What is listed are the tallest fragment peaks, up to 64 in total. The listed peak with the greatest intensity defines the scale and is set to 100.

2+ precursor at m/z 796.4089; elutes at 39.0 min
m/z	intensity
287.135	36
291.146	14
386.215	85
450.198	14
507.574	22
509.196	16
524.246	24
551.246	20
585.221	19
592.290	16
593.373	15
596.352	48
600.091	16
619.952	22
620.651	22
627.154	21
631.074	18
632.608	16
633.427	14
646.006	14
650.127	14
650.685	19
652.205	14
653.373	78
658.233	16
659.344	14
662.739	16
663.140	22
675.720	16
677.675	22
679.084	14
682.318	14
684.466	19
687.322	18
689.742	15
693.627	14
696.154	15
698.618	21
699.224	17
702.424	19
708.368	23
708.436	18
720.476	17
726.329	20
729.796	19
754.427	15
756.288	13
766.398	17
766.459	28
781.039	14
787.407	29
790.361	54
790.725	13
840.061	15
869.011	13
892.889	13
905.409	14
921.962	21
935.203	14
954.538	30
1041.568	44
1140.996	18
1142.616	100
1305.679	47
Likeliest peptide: SAQYTSSTLGPLPGGR
Estimated probability: 0.99
PTMs: none | Formula: C68H110N20O24 | Theoretical neutral mass: 1590.8002 Da | Precursor mass error: +1.9 ppm | Share of listed intensity explained: 39% | From protein: Regulator of chromosome condensation (RCC1) repeat-containing protein (TGME49_313860, A0A125YUX3) | Taxon: Toxoplasma gondii | Precursor neutral mass: 1590.803 Da
Explained peaks: b3 287.135; y4 386.215; b4 450.198; b5 551.246; y6 596.352; y7 653.373; y14-H2O++ 708.368; y8 766.459; p-H2O++ 787.407; y10 954.538; y11 1041.568; y12 1142.616; y13 1305.679

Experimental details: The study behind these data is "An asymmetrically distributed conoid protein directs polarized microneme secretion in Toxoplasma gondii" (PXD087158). In terms of species, the sample is from Toxoplasma gondii ME49. Proteins were cut into peptides with trypsin.